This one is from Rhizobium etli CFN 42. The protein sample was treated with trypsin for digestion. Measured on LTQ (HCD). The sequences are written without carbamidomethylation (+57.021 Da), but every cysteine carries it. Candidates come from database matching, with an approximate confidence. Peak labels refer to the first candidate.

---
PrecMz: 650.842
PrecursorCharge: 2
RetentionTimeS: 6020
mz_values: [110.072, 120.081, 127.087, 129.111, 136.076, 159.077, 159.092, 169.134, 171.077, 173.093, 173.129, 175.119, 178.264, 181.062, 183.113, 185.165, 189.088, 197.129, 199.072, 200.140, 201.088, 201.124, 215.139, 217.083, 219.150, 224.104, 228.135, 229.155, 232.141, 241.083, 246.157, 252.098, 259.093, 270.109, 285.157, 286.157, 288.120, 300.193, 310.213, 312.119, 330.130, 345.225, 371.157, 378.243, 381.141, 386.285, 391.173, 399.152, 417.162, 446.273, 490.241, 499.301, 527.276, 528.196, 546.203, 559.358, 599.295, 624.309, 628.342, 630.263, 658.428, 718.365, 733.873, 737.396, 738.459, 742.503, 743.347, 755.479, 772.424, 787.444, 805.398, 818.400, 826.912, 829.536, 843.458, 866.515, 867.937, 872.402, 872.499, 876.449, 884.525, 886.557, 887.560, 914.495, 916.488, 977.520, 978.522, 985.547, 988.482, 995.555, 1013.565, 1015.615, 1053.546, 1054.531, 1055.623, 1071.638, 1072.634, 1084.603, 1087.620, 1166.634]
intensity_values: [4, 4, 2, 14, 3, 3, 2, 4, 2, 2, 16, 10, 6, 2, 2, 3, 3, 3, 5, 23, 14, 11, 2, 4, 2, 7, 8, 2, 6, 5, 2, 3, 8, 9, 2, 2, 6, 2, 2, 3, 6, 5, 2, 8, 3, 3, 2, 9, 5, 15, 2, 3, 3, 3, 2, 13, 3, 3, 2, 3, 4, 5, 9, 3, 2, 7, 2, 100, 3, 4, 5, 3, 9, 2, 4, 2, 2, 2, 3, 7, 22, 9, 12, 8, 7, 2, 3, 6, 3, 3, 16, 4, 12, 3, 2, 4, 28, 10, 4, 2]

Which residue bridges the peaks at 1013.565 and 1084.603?
For a gap of 71.038, the match is alanine (A), with residue mass 71.037.

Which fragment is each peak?
int. SA	159.077
int. PV-CO	169.134
int. AE-CO	173.093
y1	175.119
a2	189.088
int. PV	197.129
b2-H2O	199.072
int. AE	201.088
int. LT	215.139
b2	217.083
y2	232.141
int. EE-H2O	241.083
int. EE	259.093
b3-H2O	270.109
b3	288.120
int. PVL	310.213
int. AEE-H2O	312.119
int. AEE	330.130
y3	345.225
y7^2	378.243
b4-H2O	399.152
b4	417.162
y4	446.273
b5-H2O	528.196
b5	546.203
y5	559.358
y6	658.428
y7-NH3	738.459
y7	755.479
y8-H2O	866.515
y8	884.525
y9-H2O	995.555
y9	1013.565
y10	1084.603

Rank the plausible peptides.
ESAEEPVLTLGR 0.99

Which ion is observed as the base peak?
The peak at m/z 755.479 is y7: the last 7 residues (PVLTLGR), charge 1+.

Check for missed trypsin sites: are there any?
No, none.